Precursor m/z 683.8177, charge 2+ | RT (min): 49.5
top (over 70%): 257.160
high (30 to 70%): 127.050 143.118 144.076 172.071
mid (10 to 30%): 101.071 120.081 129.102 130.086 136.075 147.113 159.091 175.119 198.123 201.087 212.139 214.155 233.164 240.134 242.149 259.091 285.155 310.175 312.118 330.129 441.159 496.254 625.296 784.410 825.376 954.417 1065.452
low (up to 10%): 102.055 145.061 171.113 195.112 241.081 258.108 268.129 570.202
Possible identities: {"(+57.02)-NLQEAEEWYK": "fairly confident"}
PTMs: carbamidomethylation on the N-terminus | Molecular formula: C61H87N15O21 | Error: +0.5 ppm | Share of listed intensity explained: 69% | Bond coverage: 8 of 9 | Residues the ladder does not order: A5-E6
Peak identities: {"147.113": "y_1", "310.175": "y_2", "496.254": "y_3", "625.296": "y_4", "825.376": "y_6", "954.417": "y_7", "172.071": "b_1", "285.155": "b_2", "129.102": "y_1-H2O", "130.086": "y_1-NH3", "1065.452": "y_8-NH3", "268.129": "b_2-NH3", "144.076": "a_1", "257.160": "a_2", "201.087": "internal EA", "214.155": "internal LQ-CO", "241.081": "internal EE-H2O", "242.149": "internal LQ", "258.108": "internal QE", "259.091": "internal EE", "312.118": "internal EAE-H2O", "330.129": "internal EAE", "101.071": "imm. Q", "102.055": "imm. E", "136.075": "imm. Y", "159.091": "imm. W"}

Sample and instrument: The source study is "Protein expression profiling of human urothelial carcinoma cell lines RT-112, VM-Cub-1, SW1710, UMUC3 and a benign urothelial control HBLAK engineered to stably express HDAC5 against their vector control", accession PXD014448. Species of origin: Homo sapiens. The sample: strain: UM-UC-3; material: cultured cells; genotype: empty vector control; health: urothelial carcinoma; medium: DMEM GlutaMAX with 10% fetal calf serum. Digest: trypsin. Recorded with HCD fragmentation (instrument: Q Exactive).